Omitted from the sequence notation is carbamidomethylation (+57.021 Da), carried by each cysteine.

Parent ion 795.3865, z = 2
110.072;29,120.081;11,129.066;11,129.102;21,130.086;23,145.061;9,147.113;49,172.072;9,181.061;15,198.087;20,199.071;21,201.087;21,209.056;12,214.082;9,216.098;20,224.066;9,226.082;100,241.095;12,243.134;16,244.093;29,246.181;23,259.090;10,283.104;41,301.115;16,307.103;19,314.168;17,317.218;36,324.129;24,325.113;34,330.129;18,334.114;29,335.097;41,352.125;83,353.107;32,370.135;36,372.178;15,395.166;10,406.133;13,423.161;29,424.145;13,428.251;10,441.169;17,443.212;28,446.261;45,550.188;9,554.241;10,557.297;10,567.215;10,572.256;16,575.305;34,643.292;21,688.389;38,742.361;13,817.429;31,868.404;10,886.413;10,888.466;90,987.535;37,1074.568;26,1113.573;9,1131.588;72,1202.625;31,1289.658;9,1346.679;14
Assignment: ENGSAGSVAELEEAVK
Assignment confidence: almost certain
Runners-up: none
Modified residues: none; Elemental formula: C65H108N18O28; Precursor error: +0.3 ppm; Cleavages seen: 14 of 15; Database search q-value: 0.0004; Precursor neutral mass: 1588.758 Da; Residues the ladder does not order: E1-N2
Peak labels: 129.07 internal AG | 129.10 y1-H2O | 130.09 y1-NH3 | 145.06 internal GS | 147.11 y1 | 172.07 internal NG | 201.09 internal AE | 216.10 a2 | 226.08 b2-H2O | 243.13 internal EL | 244.09 b2 | 246.18 y2 | 259.09 internal EE | 283.10 b3-H2O | 301.12 b3 | 314.17 internal AEL | 317.22 y3 | 330.13 internal EEA | 370.14 b4-H2O | 372.18 internal ELE | 428.25 y4-H2O | 441.17 b5-H2O | 443.21 internal AELE | 446.26 y4 | 557.30 y5-H2O | 575.31 y5 | 688.39 y6 | 817.43 y7 | 888.47 y8 | 987.54 y9 | 1074.57 y10 | 1113.57 y11-H2O | 1131.59 y11 | 1202.63 y12 | 1289.66 y13 | 1346.68 y14

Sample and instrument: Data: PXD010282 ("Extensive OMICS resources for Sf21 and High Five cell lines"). Organisms in this study: Spodoptera frugiperda and Trichoplusia ni. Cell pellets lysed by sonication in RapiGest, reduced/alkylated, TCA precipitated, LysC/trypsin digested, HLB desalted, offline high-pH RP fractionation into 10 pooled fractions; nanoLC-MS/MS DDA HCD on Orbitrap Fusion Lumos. The sample: strain: Sf21; material: cells; extract: tryptic peptides, high pH reversed-phase prefractionated; method: MaxQuant Andromeda peak list, HCD FTMS. Proteins were cut into peptides with trypsin. These are deconvoluted peaks, so an ion of higher charge, the precursor included, can appear at its 1+ m/z.